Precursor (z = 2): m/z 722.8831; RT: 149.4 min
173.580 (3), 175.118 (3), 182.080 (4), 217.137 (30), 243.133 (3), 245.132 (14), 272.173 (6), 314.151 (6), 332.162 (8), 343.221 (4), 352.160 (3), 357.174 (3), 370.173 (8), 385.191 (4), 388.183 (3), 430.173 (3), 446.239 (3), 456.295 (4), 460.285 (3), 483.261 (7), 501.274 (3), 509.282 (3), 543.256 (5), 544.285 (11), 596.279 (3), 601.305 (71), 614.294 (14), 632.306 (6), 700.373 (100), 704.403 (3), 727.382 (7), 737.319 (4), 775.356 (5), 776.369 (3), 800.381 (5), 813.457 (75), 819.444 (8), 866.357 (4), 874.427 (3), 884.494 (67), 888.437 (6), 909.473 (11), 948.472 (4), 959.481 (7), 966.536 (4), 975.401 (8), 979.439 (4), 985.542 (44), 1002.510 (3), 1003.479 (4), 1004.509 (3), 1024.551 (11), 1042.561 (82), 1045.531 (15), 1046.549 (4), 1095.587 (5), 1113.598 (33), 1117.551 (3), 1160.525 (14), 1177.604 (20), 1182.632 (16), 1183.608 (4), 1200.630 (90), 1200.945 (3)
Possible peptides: {"MLSAGTAIVGGTNPR": "confident"}
PTMs: none
Formula: C60H105N19O20S
Intensity explained: 78%
Bond coverage: 11 of 14
Order not shown by the fragments: M1-L2, G11-N13
Explained peaks:
173.580 3 unassigned
175.118 3 y1
182.080 4 unassigned
217.137 30 a2
243.133 3 unassigned
245.132 14 b2
272.173 6 y2
314.151 6 b3-H2O
332.162 8 b3
343.221 4 unassigned
352.160 3 unassigned
357.174 3 unassigned
370.173 8 int(GTNP)
385.191 4 b4-H2O
388.183 3 unassigned
430.173 3 unassigned
446.239 3 unassigned
456.295 4 unassigned
460.285 3 unassigned
483.261 7 unassigned
501.274 3 unassigned
509.282 3 unassigned
543.256 5 b6-H2O
544.285 11 y5
596.279 3 unassigned
601.305 71 y6
614.294 14 b7-H2O
632.306 6 b7
700.373 100 y7
704.403 3 unassigned
727.382 7 b8-H2O
737.319 4 unassigned
775.356 5 unassigned
776.369 3 unassigned
800.381 5 unassigned
813.457 75 y8
819.444 8 unassigned
866.357 4 unassigned
874.427 3 unassigned
884.494 67 y9
888.437 6 unassigned
909.473 11 unassigned
948.472 4 unassigned
959.481 7 unassigned
966.536 4 unassigned
975.401 8 unassigned
979.439 4 unassigned
985.542 44 y10
1002.510 3 unassigned
1003.479 4 unassigned
1004.509 3 unassigned
1024.551 11 y11-H2O
1042.561 82 y11
1045.531 15 unassigned
1046.549 4 unassigned
1095.587 5 y12-H2O
1113.598 33 y12
1117.551 3 unassigned
1160.525 14 unassigned
1177.604 20 unassigned
1182.632 16 y13-H2O
1183.608 4 y13-NH3
1200.630 90 y13
1200.945 3 unassigned

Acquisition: The sample is from Schaalia odontolytica. Experimental condition: material: cell wall; medium: brain heart infusion (BHI) broth; time: 24 h growth; extract: mutanolysin-released cell wall proteins. Protein cleavage by trypsin. Instrument = Orbitrap Fusion.